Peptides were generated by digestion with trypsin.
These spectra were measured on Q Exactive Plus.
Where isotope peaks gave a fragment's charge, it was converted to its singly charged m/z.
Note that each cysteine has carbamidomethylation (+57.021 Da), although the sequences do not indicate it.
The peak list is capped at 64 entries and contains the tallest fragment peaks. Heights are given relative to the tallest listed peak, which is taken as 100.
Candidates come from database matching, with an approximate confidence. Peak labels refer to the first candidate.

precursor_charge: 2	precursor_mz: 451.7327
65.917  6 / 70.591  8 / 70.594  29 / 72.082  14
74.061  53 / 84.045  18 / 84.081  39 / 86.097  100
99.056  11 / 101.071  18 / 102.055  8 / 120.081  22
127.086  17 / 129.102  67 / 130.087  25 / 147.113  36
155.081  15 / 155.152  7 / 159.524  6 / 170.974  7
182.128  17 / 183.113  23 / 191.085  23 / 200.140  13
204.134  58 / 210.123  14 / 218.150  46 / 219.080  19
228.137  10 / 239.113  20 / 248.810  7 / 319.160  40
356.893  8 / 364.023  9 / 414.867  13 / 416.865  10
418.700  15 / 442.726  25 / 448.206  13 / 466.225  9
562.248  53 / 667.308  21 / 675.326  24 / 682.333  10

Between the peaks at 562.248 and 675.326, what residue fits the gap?
Gap: 113.078 | Match: leucine or isoleucine (L/I) | Residue mass: 113.084

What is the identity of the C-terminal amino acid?
It is lysine (K).

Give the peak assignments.
147.113 (y1) | 218.150 (y2) | 448.206 (y4) | 562.248 (y5) | 675.326 (y6) | 228.137 (b2) | 129.102 (y1-H2O) | 130.087 (y1-NH3) | 210.123 (b2-H2O) | 667.308 (b6-H2O) | 101.071 (a1) | 200.140 (a2) | 442.726 (parent-H2O^2+) | 72.082 (immonium V) | 84.045 (immonium Q-NH3) | 84.081 (immonium K-NH3) | 86.097 (immonium L/I)

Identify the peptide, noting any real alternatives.
1. QVINDDAK - 99%

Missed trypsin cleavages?
None.

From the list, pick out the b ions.
b2.